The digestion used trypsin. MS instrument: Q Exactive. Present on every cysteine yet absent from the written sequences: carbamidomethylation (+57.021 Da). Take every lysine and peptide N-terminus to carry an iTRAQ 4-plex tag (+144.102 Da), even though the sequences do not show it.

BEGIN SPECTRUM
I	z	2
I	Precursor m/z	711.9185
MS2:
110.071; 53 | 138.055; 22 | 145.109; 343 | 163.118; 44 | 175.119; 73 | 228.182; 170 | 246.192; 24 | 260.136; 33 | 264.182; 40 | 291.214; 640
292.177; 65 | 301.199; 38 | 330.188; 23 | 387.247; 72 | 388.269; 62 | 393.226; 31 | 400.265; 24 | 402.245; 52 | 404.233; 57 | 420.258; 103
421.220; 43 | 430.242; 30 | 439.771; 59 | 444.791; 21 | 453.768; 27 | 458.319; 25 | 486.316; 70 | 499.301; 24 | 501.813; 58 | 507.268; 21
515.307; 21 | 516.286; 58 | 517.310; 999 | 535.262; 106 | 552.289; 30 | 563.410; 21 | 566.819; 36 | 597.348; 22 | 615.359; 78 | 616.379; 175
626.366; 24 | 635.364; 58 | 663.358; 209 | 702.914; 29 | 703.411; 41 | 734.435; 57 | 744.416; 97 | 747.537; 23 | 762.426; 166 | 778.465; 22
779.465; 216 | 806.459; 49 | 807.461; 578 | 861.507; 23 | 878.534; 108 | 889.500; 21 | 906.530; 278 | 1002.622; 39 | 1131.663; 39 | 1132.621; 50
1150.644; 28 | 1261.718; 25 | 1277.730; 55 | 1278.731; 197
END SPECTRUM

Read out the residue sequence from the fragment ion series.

The precursor sits at m/z 711.9185 with charge 2+, so the neutral mass is 1421.822 Da.

From a start of water plus a proton (19.018), the y ions read from the C-terminal end:
y1 291.214: +272.196 = K(+144.10)
y2 420.258: +129.044 = E
y3 517.310: +97.052 = P
y4 616.379: +99.069 = V
y6 1002.622: +386.243 = a mass that would fit K(+144.10) + N
y7 1131.663: +129.041 = E
From the last y ion to the intact peptide (MH+): 291.17 = F with the terminal +144.10

b series | from N-terminus | start H+ (1.007):
b1 292.177: +291.170 = F with the terminal +144.10
b2 421.220: +129.043 = E
b3 535.262: +114.042 = N
b4 807.461: +272.199 = K(+144.10)
b5 906.530: +99.069 = V
b7 1132.621: +226.091 = a mass that would fit E + P
From: last b ion; to: whole peptide (MH+ - H2O); difference: 272.20 = K(+144.10)

Assigned peptide FENKVPEK, theoretical mass 1421.824 Da.

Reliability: confident
Fragment matches: 145.11 -> intact tag, 264.18 -> a1, 291.21 -> y1, 292.18 -> b1, 387.25 -> int. NK, 393.23 -> a2, 402.25 -> y2-H2O, 404.23 -> b4 2+, 420.26 -> y2, 421.22 -> b2, 444.79 -> y5 2+, 453.77 -> b5 2+, 486.32 -> int. NKV, 499.30 -> y3-H2O, 501.81 -> y6 2+, 507.27 -> a3, 516.29 -> int. ENK, 517.31 -> y3, 535.26 -> b3, 566.82 -> b7 2+, 615.36 -> int. ENKV, 616.38 -> y4, 702.91 -> p-H2O 2+, 703.41 -> p-NH3 2+, 779.47 -> a4, 807.46 -> b4, 878.53 -> a5, 889.50 -> b5-NH3, 906.53 -> b5, 1002.62 -> y6, 1131.66 -> y7, 1132.62 -> b7